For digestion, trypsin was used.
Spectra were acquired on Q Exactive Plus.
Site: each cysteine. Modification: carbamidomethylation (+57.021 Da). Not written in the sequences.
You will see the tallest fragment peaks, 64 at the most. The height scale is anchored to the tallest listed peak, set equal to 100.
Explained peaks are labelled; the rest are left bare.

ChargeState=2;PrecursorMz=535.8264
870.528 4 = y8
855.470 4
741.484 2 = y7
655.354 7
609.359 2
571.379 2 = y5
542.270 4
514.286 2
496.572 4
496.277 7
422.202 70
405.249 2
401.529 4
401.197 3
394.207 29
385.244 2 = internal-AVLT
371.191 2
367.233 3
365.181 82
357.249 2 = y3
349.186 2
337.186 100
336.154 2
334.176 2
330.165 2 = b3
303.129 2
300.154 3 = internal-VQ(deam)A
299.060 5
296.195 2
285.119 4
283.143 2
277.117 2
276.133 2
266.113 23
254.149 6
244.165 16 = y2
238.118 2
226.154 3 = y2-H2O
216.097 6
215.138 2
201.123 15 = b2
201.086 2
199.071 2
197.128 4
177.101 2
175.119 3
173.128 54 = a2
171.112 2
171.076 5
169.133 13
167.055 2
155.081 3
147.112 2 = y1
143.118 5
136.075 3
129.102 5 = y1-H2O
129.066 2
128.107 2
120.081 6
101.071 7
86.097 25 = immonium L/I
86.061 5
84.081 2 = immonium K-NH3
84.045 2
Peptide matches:
1. TVQ(deam)AVLTIPK [very likely, 85%]
Modifications: deamidation on Q3 | Molecular formula: C49H87N11O15 | Theoretical neutral mass: 1069.6383 Da | Mass error: -0.1 ppm | Explained intensity: 23% | Neutral mass: 1069.638 Da | Order taken from the database: T1-V2, A4-V5, L6-T7